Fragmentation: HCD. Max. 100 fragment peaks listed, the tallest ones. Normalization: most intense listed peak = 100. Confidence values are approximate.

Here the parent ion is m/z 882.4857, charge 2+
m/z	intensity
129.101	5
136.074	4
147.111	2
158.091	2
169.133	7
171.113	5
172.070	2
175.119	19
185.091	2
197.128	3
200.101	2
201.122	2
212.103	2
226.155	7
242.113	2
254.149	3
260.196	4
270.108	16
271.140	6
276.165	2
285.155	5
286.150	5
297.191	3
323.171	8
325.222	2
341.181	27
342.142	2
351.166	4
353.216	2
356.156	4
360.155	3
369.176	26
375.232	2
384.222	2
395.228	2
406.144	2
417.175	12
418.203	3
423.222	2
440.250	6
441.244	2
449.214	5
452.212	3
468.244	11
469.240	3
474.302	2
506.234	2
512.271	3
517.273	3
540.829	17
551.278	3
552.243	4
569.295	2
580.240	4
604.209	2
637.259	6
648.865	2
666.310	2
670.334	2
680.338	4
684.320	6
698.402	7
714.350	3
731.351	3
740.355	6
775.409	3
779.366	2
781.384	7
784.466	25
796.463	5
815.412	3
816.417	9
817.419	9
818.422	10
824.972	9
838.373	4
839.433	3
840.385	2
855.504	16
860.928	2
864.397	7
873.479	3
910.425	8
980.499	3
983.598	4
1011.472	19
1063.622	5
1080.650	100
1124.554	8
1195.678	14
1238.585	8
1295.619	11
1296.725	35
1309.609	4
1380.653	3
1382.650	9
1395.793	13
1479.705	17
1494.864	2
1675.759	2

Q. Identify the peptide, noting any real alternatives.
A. DGPVVTDPKAPNVVVTR
Reliability: 99%

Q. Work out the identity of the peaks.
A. 158.091 y1-NH3, 169.133 int PV-CO, 175.119 y1, 197.128 int PV, 201.122 int VT, 212.103 int PN, 226.155 int PK, 242.113 a3, 254.149 int GPV, 270.108 b3, 276.165 y2, 297.191 int PKA, 341.181 a4, 351.166 b4-H2O, 353.216 int GPVV, 369.176 b4, 375.232 y3, 440.250 a5, 468.244 b5, 474.302 y4, 512.271 int PVVTD, 540.829 y10++, 551.278 b6-H2O, 569.295 b6, 648.865 y12++, 666.310 b7-H2O, 684.320 b7, 698.402 y13++, 784.466 y7, 796.463 y15++, 824.972 y16++, 855.504 y8, 873.479 p-H2O++, 980.499 b10, 983.598 y9, 1063.622 y10-NH3, 1080.650 y10, 1195.678 y11, 1296.725 y12, 1395.793 y13, 1494.864 y14

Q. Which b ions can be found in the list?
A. b3, b4, b5, b6, b7 and b10.

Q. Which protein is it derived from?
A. Rho GDP-dissociation inhibitor 2 (ARHGDIB, P52566), residues 55 to 71.